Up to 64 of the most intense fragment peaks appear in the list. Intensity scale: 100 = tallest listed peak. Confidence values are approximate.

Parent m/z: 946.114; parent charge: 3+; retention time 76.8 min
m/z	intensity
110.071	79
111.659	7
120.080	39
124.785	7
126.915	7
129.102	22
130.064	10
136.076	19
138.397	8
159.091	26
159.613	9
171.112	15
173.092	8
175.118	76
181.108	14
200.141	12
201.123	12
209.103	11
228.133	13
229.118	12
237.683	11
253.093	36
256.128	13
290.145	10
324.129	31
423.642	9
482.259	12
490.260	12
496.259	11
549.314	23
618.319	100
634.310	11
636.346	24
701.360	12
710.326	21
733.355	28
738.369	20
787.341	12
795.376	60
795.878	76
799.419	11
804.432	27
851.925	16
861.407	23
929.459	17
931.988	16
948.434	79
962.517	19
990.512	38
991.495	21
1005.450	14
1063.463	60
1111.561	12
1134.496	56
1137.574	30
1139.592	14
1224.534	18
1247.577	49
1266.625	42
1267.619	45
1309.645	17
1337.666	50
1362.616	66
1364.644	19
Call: [Carbamidomethyl]-IGIAHSPAWFEAHDLADSQDGASIDR 55%; else IGIAH[Carbamidomethyl]SPAWFEAHDLADSQDGASIDR 25%
Fragment assignments (best match):
618.32  y_6
948.43  y_9
110.07  imm. H
795.88  b_14(2+) 13C
175.12  y_1
1362.62  y_13
1063.46  y_10
795.38  b_14(2+)
1134.50  y_11
1337.67  b_12
1247.58  y_12
1267.62  b_11 13C
1266.63  b_11
120.08  imm. F
990.51  b_9
253.09  int(HD)
324.13  int(AHD)
1137.57  b_10
733.36  y_7
804.43  b_8
159.09  imm. W
636.35  b_6
861.41  y_8
549.31  b_5
962.52  a_9
851.93  b_15(2+)
171.11  b_1
181.11  int(AH-CO)
228.13  b_2
256.13  int(SPA)
229.12  int(DL)
490.26  y_4
201.12  int(SI)
200.14  a_2
209.10  int(AH)
290.15  y_2

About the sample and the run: Sample: Arabidopsis thaliana. Two-week-old PRR9:PRR9-GFP seedlings, 5 h blue light; GFP-Trap immunoprecipitation, on-bead trypsin digestion; 20 cm EASY-Spray C18 nanoLC, 75 min gradient; Orbitrap Fusion Lumos DDA with HCD; Proteome Discoverer 2.4 with phosphorylation as variable modification. Experimental condition: genotype: PRR9:PRR9-GFP transgenic; material: seedlings; treatment: blue light 40 µmol m-2 s-1; time: 5 h blue light from ZT0 (ZT5); medium: MS medium with 3% sucrose; extract: GFP-Trap immunoprecipitation of PRR9-GFP, on-bead trypsin digest. Proteolysis: trypsin. Spectra from Orbitrap Fusion Lumos, fragmentation method HCD.